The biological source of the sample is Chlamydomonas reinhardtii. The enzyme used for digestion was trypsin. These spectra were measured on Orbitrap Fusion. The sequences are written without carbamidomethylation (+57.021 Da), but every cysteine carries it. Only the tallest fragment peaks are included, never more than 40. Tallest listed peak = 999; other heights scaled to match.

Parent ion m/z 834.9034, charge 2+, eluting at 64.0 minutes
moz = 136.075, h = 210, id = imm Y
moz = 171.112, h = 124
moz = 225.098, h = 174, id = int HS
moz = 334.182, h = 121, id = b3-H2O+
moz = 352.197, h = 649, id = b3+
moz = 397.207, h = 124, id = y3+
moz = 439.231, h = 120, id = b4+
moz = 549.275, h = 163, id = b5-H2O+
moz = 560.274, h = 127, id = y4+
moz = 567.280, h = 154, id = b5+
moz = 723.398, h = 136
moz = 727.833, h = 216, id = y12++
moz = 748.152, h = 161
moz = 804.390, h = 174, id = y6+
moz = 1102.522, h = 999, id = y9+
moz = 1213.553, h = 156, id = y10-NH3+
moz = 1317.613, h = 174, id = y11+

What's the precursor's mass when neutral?
That works out to 1667.792 Da: (m/z − 1.00728) × 2.

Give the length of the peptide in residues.
14 amino acid residues.

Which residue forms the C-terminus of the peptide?
Lysine (K)

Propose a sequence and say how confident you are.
{"TLHSQPNSPFYSYK": "99%"}

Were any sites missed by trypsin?
No site was missed.

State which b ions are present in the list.
b3, b4 and b5.

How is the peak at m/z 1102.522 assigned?
That peak, m/z 1102.522, is y9+: the last 9 residues (PNSPFYSYK), charge 1+.

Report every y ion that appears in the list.
y3, y4, y6, y9, y11 and y12.